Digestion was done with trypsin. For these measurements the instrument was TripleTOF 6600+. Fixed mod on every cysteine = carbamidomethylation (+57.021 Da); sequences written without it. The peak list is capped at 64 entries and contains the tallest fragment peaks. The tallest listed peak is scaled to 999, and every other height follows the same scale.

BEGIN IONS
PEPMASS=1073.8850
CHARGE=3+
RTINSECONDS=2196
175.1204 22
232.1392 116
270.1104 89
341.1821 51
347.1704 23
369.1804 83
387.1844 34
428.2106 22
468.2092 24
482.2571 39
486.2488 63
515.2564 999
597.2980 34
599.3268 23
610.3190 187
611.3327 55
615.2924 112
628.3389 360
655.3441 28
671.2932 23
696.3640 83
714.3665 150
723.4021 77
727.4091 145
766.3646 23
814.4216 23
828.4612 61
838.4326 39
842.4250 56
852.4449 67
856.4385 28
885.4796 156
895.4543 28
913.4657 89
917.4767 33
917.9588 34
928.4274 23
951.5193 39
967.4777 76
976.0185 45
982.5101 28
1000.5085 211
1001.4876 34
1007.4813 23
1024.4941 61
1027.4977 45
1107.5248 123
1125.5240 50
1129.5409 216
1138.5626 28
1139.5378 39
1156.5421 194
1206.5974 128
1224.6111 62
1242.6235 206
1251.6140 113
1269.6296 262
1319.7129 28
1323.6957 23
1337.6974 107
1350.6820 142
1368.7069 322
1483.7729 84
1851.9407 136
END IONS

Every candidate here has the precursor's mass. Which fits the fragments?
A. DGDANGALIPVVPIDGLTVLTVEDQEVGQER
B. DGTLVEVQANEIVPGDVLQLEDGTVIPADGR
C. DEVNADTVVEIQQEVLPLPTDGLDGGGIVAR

B

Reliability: high
Explained peaks: y1 at 175.1204; y2 at 232.1392; y3 at 347.1704; y5 at 515.2564; y6 at 628.3389; y7 at 727.4091; y8 at 828.4612; y9 at 885.4796; y10 at 1000.5085; y11 at 1129.5409; y12 at 1242.6235; y14 at 1483.7729; y18 at 1851.9407; y19++ at 976.0185; b4 at 387.1844; b5 at 486.2488; b6 at 615.2924; b7 at 714.3665; b8 at 842.4250; b9 at 913.4657; b10 at 1027.4977; b11 at 1156.5421; b12 at 1269.6296; b13 at 1368.7069; y6-H2O at 610.3190; y10-H2O at 982.5101; y12-H2O at 1224.6111; y18-H2O++ at 917.4767; y18-NH3++ at 917.9588; y19-NH3++ at 967.4777; b4-H2O at 369.1804; b6-H2O at 597.2980; b7-H2O at 696.3640; b9-H2O at 895.4543; b11-NH3 at 1139.5378; b12-H2O at 1251.6140; b13-H2O at 1350.6820; internal PGD at 270.1104; internal EVQA at 428.2106; internal PGDVL at 482.2571